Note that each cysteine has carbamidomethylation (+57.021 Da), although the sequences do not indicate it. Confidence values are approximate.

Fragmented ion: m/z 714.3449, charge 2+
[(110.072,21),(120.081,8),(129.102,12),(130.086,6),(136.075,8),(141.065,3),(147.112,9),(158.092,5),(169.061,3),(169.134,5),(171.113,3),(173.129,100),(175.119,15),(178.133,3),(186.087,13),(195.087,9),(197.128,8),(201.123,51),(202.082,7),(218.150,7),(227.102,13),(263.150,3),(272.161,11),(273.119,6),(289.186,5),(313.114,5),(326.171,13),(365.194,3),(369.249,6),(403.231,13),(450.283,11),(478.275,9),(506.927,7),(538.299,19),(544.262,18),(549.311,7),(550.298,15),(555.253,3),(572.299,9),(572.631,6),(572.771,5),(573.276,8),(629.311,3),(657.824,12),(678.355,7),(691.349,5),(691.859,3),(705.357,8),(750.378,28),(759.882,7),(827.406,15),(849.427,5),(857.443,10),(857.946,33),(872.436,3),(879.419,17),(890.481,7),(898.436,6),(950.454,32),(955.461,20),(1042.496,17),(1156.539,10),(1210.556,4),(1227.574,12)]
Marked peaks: 120.081 (immonium F) | 129.102 (y1-H2O) | 130.086 (y1-NH3) | 136.075 (immonium Y) | 147.112 (y1) | 158.092 (int AN-CO) | 173.129 (a2) | 186.087 (int AN) | 201.123 (b2) | 202.082 (int NS) | 218.150 (y2) | 272.161 (b3) | 273.119 (int ANS) | 289.186 (y3) | 403.231 (y4) | 550.298 (y5) | 827.406 (y7) | 898.436 (y8) | 955.461 (y9) | 1042.496 (y10) | 1156.539 (y11) | 1210.556 (b12) | 1227.574 (y12)
ID: SIANSGANYFNAAK - very likely
Chemical formula: C62H94N18O21 | Precursor error: -6.2 ppm | Intensity explained: 48% | Bonds covered: 11 of 13 | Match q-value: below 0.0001 | Protein: Talin (NEMVEDRAFT_v1g159935, A7RL15) | Residues: 1621-1634 | Taxon: Nematostella vectensis | Precursor neutral mass: 1426.675 Da | Order not fixed by the main ion series: S1-I2, N8-Y9

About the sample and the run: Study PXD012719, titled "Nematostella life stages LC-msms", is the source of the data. Sample from Nematostella vectensis. The enzyme used for digestion was trypsin. Instrument = Q Exactive; fragmentation = HCD.